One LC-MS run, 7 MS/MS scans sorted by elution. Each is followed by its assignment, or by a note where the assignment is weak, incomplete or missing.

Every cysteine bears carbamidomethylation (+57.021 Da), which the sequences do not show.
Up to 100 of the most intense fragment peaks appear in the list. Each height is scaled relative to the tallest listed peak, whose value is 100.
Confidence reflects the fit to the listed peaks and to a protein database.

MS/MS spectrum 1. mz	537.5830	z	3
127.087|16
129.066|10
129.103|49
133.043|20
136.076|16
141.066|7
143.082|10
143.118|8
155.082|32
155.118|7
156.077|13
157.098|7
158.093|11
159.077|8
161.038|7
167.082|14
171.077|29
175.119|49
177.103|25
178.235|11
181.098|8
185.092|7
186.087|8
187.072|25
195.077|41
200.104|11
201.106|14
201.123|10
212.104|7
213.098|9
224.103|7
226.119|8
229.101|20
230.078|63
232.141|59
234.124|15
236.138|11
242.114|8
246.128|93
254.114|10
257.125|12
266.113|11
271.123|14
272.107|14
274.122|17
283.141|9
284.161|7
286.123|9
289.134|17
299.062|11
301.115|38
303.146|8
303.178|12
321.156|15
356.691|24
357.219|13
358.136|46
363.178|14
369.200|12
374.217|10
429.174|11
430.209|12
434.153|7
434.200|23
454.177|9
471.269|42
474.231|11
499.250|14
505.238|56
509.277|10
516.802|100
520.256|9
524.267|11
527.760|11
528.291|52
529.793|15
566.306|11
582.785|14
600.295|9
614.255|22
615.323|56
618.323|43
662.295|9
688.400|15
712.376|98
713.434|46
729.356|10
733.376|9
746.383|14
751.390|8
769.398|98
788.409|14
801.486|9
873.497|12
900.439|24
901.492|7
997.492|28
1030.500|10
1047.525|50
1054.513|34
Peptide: (carb)-GEAGAQGPMGPSGPAGAR (good)
Monoisotopic mass: 1609.7267 Da
Error: +0.3 ppm
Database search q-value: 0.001
Explained peaks: {"158.093": "y1-NH3", "175.119": "y1", "200.104": "int(AGA)", "224.103": "int(GPS-H2O)", "226.119": "int(GPA)", "230.078": "b2", "236.138": "y5^2+", "242.114": "int(GPS)", "257.125": "int(GAQ)", "283.141": "int(QGP)", "286.123": "int(GPM)", "301.115": "b3", "303.178": "y3", "356.691": "y8^2+", "358.136": "b4", "374.217": "y4", "429.174": "b5", "471.269": "y5", "499.250": "y11^2+", "527.760": "y12^2+", "528.291": "y6", "582.785": "y13-H2O^2+", "614.255": "b7", "615.323": "y7", "712.376": "y8", "751.390": "y9-H2O", "769.398": "y9", "900.439": "y10", "997.492": "y11", "1054.513": "y12"}

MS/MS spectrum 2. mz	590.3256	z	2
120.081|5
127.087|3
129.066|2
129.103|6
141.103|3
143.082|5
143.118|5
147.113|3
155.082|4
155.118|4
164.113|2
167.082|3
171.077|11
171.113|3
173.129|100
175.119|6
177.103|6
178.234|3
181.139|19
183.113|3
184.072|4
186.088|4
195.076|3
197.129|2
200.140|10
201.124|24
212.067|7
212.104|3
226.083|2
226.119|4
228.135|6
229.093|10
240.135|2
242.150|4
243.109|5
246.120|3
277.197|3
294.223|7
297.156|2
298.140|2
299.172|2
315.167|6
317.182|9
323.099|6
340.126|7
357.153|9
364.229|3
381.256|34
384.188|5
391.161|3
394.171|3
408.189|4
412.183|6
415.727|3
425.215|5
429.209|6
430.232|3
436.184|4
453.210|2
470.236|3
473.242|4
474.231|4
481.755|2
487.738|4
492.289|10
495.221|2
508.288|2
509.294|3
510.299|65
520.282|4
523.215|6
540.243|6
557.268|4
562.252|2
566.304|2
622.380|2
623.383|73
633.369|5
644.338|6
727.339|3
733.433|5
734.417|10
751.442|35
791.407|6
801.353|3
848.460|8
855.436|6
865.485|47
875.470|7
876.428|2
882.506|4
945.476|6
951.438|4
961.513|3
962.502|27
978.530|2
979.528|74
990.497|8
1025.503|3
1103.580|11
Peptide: SLNNQIESIR(+6) (firm)
Monoisotopic mass: 1178.6351 Da
Error: +1.3 ppm
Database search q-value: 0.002
Explained peaks: {"164.113": "y1-NH3", "173.129": "a2", "181.139": "y1", "183.113": "b2-H2O", "200.140": "int(LN-CO)", "201.124": "b2", "228.135": "int(LN)", "229.093": "int(NN)", "242.150": "int(QI)", "243.109": "int(NQ)", "277.197": "y2-NH3", "294.223": "y2", "297.156": "b3-H2O", "298.140": "b3-NH3", "315.167": "b3", "357.153": "int(NNQ)", "364.229": "y3-NH3", "381.256": "y3", "412.183": "b4-NH3", "429.209": "b4", "470.236": "int(LNNQ)", "481.755": "y8-NH3^2+", "492.289": "y4-H2O", "510.299": "y4", "540.243": "b5-NH3", "557.268": "b5", "623.383": "y5", "733.433": "y6-H2O", "734.417": "y6-NH3", "751.442": "y6", "848.460": "y7-NH3", "865.485": "y7", "961.513": "y8-H2O", "962.502": "y8-NH3", "979.528": "y8"}

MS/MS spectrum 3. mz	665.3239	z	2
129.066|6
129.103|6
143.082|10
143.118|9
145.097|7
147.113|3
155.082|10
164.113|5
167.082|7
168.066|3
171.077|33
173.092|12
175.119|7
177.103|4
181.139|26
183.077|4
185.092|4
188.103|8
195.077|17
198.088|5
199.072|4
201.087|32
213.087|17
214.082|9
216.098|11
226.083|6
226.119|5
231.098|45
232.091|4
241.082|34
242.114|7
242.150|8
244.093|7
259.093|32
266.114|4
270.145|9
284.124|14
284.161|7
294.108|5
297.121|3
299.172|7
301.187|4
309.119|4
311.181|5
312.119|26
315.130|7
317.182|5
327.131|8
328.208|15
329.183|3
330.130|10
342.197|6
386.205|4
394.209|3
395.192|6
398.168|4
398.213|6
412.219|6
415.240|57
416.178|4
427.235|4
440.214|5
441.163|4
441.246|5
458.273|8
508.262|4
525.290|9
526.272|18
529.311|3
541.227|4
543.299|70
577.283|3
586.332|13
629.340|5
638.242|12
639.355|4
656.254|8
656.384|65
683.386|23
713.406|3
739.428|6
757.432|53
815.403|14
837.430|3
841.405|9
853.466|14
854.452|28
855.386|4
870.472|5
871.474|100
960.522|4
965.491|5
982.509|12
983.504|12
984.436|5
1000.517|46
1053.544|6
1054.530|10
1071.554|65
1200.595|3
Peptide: EEAENTLQSFR(+6) (firm)
Monoisotopic mass: 1328.6304 Da
Error: +2.1 ppm
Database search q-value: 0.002
Explained peaks: {"164.113": "y1-NH3", "173.092": "int(EA-CO)", "181.139": "y1", "183.077": "int(EA-H2O)", "188.103": "int(NT-CO)", "198.088": "int(NT-H2O)", "201.087": "int(EA)", "216.098": "int(NT)", "226.083": "int(EN-H2O)", "231.098": "a2", "241.082": "b2-H2O", "242.150": "int(LQ)", "244.093": "int(EN)", "259.093": "b2", "297.121": "int(AEN-H2O)", "311.181": "y2-NH3", "312.119": "b3-H2O", "315.130": "int(AEN)", "328.208": "y2", "329.183": "int(NTL)", "330.130": "b3", "398.213": "y3-NH3", "415.240": "y3", "416.178": "int(AENT)", "427.235": "y7-H2O^2+", "441.163": "b4-H2O", "525.290": "y4-H2O", "526.272": "y4-NH3", "543.299": "y4", "639.355": "y5-NH3", "656.254": "b6-H2O", "656.384": "y5", "739.428": "y6-H2O", "757.432": "y6", "853.466": "y7-H2O", "854.452": "y7-NH3", "871.474": "y7", "982.509": "y8-H2O", "983.504": "y8-H2O 13C", "984.436": "b9-H2O", "1000.517": "y8", "1053.544": "y9-H2O", "1054.530": "y9-NH3", "1071.554": "y9", "1200.595": "y10"}

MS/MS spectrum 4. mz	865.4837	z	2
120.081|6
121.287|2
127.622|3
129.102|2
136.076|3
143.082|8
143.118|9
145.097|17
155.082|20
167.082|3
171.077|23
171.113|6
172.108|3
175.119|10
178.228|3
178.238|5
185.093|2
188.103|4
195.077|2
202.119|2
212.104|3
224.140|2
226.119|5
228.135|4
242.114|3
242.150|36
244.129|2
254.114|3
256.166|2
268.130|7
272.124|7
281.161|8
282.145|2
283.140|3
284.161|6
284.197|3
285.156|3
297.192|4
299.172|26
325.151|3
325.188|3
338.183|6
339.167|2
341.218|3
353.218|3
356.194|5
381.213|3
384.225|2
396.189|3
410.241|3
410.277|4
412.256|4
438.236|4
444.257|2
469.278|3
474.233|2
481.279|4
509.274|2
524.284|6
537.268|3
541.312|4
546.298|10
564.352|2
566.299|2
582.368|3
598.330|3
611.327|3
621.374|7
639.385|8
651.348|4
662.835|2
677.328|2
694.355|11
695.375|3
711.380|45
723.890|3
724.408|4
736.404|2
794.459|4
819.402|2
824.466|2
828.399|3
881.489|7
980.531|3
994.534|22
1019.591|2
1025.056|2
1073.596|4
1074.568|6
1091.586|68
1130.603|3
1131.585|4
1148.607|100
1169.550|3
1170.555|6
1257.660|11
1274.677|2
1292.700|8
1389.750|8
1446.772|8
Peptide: no confident match

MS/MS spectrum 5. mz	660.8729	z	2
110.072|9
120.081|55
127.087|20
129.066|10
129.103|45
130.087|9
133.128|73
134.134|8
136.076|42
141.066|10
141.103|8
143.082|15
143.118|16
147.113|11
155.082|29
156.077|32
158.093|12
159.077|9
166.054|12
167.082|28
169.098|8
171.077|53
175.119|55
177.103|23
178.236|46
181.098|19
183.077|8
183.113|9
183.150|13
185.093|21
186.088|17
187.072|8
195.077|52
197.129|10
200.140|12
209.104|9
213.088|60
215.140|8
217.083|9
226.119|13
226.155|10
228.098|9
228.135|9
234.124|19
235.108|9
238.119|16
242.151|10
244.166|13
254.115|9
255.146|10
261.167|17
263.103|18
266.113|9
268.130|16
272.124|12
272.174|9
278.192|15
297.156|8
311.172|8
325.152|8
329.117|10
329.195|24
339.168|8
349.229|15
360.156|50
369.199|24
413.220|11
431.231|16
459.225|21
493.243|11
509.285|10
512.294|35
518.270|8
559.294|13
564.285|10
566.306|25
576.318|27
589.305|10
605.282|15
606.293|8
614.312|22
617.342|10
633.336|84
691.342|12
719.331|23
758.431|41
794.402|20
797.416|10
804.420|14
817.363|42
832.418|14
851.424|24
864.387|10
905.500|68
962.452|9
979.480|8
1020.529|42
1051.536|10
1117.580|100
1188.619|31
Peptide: K(+4)APDFVFYAPR(+6) (firm)
Monoisotopic mass: 1319.7271 Da
Error: +3.1 ppm
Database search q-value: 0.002
Explained peaks: {"120.081": "immonium F", "136.076": "immonium Y", "261.167": "y2-NH3", "278.192": "y2", "349.229": "y3", "360.156": "int(PDF)", "459.225": "int(PDFV)", "512.294": "y4", "559.294": "y9^2+", "606.293": "int(PDFVF)", "758.431": "y6", "905.500": "y7", "1020.529": "y8", "1117.580": "y9", "1188.619": "y10"}

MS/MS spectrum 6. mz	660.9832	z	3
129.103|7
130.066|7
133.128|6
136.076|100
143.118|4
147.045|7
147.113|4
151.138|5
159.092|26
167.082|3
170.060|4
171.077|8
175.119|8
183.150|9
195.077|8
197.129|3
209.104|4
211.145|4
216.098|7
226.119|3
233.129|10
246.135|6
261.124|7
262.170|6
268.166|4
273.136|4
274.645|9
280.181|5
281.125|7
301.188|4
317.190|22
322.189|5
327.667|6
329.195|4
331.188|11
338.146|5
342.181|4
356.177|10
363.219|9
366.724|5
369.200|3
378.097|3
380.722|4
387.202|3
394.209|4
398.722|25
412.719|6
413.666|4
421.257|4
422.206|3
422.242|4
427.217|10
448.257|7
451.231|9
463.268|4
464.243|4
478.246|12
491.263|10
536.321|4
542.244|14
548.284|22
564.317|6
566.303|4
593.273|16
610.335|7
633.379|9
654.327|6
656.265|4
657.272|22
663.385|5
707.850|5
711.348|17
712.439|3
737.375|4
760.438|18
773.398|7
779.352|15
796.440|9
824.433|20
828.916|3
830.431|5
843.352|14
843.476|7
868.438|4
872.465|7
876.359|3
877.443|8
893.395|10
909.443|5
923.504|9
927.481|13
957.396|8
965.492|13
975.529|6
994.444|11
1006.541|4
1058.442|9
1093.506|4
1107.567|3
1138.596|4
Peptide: YPIEHGIITNWDDM(ox)EK(+4) (firm)
Monoisotopic mass: 1979.9237 Da
Error: +2.1 ppm
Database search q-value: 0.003
Explained peaks: {"133.128": "y1-H2O", "136.076": "immonium Y", "151.138": "y1", "159.092": "immonium W", "233.129": "a2", "261.124": "b2", "262.170": "y2-H2O", "280.181": "y2", "363.219": "y3-CH4SO", "378.097": "int(DDM(ox))", "413.666": "y6-NH3^2+", "421.257": "int(HGII)", "427.217": "y3", "478.246": "y4-CH4SO", "542.244": "y4", "593.273": "y5-CH4SO", "654.327": "b11-NH3^2+", "657.272": "y5", "711.348": "b12-H2O^2+", "779.352": "y6-CH4SO", "843.352": "y6", "877.443": "y15-CH4SO^2+", "893.395": "y7-CH4SO", "909.443": "y15^2+", "923.504": "b8", "957.396": "y7", "994.444": "y8-CH4SO", "1006.541": "b9-H2O", "1058.442": "y8", "1138.596": "b10"}

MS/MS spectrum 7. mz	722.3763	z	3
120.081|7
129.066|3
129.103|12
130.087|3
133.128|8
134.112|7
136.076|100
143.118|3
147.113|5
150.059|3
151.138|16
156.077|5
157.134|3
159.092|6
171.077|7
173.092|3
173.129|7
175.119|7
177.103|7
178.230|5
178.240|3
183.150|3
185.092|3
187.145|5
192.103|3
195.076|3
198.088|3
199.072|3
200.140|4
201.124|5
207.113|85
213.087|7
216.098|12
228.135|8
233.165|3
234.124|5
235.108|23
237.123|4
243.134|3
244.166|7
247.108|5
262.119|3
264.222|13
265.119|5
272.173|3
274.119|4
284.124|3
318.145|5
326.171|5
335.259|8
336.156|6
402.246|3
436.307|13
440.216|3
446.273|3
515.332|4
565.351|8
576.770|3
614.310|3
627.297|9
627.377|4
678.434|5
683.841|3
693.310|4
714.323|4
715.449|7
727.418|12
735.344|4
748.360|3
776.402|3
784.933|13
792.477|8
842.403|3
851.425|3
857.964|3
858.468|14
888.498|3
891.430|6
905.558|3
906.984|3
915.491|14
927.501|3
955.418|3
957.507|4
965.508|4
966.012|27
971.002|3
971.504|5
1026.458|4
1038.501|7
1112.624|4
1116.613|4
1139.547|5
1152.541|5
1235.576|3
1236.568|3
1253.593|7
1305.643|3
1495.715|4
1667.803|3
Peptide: AYTNFDAER(+6)DALNIETAIK(+4) (firm)
Monoisotopic mass: 2164.1045 Da
Error: +1.2 ppm
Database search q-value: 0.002
Explained peaks: {"120.081": "immonium F", "133.128": "y1-H2O", "134.112": "y1-NH3", "136.076": "immonium Y", "151.138": "y1", "173.092": "int(TA)", "198.088": "int(TN-H2O)", "200.140": "int(LN-CO)", "207.113": "a2", "216.098": "int(TN)", "228.135": "int(LN)", "234.124": "int(NF-CO)", "235.108": "b2", "237.123": "int(YT-CO)", "243.134": "int(IE)", "247.108": "int(YT-H2O)", "262.119": "int(NF)", "264.222": "y2", "265.119": "int(YT)", "318.145": "b3-H2O", "335.259": "y3", "336.156": "b3", "436.307": "y4", "565.351": "y5", "627.377": "y11^2+", "678.434": "y6", "727.418": "y13^2+", "735.344": "b13-H2O^2+", "784.933": "y14^2+", "792.477": "y7", "858.468": "y15^2+", "905.558": "y8", "915.491": "y16^2+", "957.507": "y17-NH3^2+", "966.012": "y17^2+"}

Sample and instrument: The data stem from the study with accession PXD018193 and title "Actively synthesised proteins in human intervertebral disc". Derived from Homo sapiens. The sample: material: nucleus pulposus; clinical group: adolescent idiopathic scoliosis (young, non-degenerated); treatment: ex vivo explant culture with heavy arginine and lysine in hypoxia (1% oxygen); time: 7 days; medium: arginine- and lysine-free alpha-MEM with 10% dialysed FBS, Arg6 and Lys4. Proteins were digested with trypsin. Data were collected with HCD fragmentation on Orbitrap Fusion Lumos.